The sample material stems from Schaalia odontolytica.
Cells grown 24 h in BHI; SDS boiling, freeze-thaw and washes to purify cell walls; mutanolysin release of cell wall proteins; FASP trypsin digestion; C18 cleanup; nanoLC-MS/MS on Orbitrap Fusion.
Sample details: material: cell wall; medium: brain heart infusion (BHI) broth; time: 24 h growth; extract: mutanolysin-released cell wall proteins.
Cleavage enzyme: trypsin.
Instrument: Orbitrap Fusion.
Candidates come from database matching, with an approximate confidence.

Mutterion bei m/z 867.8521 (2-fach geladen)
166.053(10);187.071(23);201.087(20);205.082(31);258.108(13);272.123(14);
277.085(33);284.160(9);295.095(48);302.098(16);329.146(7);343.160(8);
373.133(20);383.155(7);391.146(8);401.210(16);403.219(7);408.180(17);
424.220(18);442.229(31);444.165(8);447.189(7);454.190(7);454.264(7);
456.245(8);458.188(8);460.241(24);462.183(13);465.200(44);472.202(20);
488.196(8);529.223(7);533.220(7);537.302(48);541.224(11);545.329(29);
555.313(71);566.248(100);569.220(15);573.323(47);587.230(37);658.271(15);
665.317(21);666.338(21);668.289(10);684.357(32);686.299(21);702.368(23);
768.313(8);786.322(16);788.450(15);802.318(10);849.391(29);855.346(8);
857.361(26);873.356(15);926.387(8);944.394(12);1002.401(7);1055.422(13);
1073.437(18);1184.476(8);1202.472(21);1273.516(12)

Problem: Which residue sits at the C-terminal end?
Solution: Alanine (A)

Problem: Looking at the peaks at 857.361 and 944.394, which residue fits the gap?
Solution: Difference 87.033, in line with serine (S) (residue mass 87.032).

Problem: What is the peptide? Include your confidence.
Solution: AEAEAGEQASEEAAGEDA [99%]

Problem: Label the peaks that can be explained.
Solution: 187.071: y2-H2O, 201.087: b2, 205.082: y2, 258.108: int(EAG), 272.123: b3, 302.098: int(GED), 329.146: int(EQA), 373.133: y4-H2O, 383.155: b4-H2O, 391.146: y4, 454.190: b5-H2O, 462.183: y5, 472.202: b5, 529.223: b6, 533.220: y6, 658.271: b7, 768.313: b8-H2O, 786.322: b8, 857.361: b9, 926.387: b10-H2O, 944.394: b10, 1055.422: b11-H2O, 1073.437: b11, 1184.476: b12-H2O, 1202.472: b12, 1273.516: b13

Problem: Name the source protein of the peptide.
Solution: Small ribosomal subunit protein bS16 (rpsP, A0A0V8RT12), residues 138 to 155.